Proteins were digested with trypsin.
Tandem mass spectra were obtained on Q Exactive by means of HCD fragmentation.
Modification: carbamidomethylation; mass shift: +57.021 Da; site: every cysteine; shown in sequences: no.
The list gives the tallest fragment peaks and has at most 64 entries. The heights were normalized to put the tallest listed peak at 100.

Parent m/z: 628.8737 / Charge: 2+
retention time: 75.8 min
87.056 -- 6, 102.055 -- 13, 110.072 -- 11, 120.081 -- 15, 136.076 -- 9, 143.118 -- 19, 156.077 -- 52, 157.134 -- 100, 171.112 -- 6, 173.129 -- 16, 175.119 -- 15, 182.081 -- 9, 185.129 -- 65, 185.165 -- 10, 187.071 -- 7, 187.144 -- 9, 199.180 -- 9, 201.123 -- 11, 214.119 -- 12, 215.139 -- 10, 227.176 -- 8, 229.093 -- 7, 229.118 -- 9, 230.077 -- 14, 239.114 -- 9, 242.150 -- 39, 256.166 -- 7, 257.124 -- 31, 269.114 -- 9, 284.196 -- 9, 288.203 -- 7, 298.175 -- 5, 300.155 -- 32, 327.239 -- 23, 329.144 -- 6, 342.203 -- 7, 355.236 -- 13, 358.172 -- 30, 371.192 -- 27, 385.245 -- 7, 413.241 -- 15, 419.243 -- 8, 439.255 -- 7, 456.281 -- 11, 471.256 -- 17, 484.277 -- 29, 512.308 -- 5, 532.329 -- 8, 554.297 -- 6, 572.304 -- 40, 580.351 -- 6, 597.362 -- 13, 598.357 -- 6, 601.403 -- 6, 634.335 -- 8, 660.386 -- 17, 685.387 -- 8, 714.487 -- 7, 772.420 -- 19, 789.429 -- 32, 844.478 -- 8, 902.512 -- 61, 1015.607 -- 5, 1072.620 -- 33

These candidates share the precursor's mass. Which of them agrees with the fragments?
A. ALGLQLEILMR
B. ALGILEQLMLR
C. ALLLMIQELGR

Answer: B

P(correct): 99%
Marked peaks: 102.055 imm E; 157.134 a2; 175.119 y1; 185.129 b2; 242.150 b3; 284.196 internal LGI; 288.203 y2; 327.239 a4; 355.236 b4; 371.192 internal LEQ; 413.241 internal GILE; 419.243 y3; 484.277 internal ILEQ; 532.329 y4; 597.362 b6; 660.386 y5; 789.429 y6; 902.512 y7; 1015.607 y8; 1072.620 y9